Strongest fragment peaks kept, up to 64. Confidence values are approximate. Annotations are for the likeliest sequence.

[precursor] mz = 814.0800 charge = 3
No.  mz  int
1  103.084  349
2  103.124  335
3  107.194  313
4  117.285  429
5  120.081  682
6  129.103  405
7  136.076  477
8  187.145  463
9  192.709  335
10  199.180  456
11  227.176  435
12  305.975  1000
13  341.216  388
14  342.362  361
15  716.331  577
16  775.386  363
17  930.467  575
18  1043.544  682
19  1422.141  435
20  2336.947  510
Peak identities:
mz,ion
120.081,F immonium
136.076,Y immonium
199.180,a(2)+
227.176,b(2)+
341.216,b(3)+
716.331,y(6)+
930.467,y(8)+
1043.544,y(9)+
Sequence: LLNVC[Carbamidomethyl]SEALSYFLTLTSESHR
ID confidence: fairly confident
Competing matches: nothing close
PTMs: carbamidomethylation on C5; Calculated monoisotopic mass: 2439.2104 Da; Intensity explained: 45%; Backbone bonds with an ion: 5 of 20; Protein match: Brefeldin A-inhibited guanine nucleotide-exchange protein 1 (ARFGEF1, Q9Y6D6); Precursor neutral mass: 2439.218 Da; Order taken from the database: V4-F12, T14-L15, T16-R21

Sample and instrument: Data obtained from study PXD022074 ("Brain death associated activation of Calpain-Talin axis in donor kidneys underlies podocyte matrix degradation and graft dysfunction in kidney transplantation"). Species of origin: Homo sapiens. Sample conditions: run type: fraction series; material: kidney cortex biopsy, pooled; fraction: gel slice 05. The digestion used trypsin. The spectra were recorded on Q Exactive HF.